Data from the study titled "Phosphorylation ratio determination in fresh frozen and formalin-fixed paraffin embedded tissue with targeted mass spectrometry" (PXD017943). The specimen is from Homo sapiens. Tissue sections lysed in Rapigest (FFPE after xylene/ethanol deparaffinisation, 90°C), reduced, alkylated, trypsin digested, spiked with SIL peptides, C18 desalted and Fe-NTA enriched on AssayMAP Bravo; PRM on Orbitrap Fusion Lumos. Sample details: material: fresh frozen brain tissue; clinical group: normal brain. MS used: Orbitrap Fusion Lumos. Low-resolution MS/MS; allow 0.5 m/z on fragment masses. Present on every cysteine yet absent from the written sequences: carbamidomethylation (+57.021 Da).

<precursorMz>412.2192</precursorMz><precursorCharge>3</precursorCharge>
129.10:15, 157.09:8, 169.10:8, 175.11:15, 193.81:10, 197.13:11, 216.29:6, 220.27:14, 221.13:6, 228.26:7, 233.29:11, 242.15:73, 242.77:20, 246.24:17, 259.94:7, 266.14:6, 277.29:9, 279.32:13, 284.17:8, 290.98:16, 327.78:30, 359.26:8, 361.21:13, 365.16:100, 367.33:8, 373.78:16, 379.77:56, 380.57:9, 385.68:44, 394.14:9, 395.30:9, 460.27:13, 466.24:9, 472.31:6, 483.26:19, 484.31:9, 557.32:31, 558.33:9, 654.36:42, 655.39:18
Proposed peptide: unassigned
Precursor neutral mass: 1233.636 Da